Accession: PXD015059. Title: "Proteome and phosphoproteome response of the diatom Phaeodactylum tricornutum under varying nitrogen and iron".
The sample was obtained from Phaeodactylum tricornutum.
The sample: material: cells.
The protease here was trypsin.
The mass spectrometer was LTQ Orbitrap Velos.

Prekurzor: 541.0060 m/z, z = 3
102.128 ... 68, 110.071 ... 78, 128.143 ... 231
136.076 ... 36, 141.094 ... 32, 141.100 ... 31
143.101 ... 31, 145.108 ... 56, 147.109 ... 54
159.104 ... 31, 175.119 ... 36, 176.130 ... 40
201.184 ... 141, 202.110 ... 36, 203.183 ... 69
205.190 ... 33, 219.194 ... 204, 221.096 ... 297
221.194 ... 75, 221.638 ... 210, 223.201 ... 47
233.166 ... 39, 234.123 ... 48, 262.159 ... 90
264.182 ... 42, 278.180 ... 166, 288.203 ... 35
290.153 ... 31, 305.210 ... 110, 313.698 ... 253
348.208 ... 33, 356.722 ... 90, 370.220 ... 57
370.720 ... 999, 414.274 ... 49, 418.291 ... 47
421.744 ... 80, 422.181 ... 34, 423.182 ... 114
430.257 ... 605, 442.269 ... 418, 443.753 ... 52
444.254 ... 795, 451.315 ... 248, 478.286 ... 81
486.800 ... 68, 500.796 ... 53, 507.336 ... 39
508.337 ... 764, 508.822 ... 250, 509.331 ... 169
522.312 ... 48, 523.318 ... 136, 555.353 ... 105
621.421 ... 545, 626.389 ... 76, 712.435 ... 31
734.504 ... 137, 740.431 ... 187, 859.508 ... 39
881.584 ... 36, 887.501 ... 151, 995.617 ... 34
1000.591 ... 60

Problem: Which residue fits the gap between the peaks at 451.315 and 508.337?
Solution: Gap of 57.022 observed, consistent with residue mass 57.021 for glycine (G).

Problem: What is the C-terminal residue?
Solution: Lysine (K).

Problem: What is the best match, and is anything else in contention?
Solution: [+304.2054]-HIANFLLGK[+304.2054]
ID confidence: confident, 99%
Alternative assignments: none

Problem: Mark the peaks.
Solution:
* 110.07 = immonium H
* 221.64 = b1(2+)
* 278.18 = b2(2+)
* 305.21 = intact tag
* 313.70 = b3(2+)
* 370.72 = b4(2+)
* 414.27 = a1
* 442.27 = b1
* 444.25 = b5(2+)
* 451.32 = y1
* 500.80 = b6(2+)
* 508.34 = y2
* 555.35 = b2
* 621.42 = y3
* 626.39 = b3
* 712.44 = a4
* 734.50 = y4
* 740.43 = b4
* 859.51 = a5
* 887.50 = b5
* 995.62 = y6
* 1000.59 = b6

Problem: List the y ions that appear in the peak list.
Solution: y1, y2, y3, y4 and y6.

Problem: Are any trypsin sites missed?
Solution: No site was missed.

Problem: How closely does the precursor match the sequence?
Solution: Computed m/z 541.0064, giving -0.7 ppm error.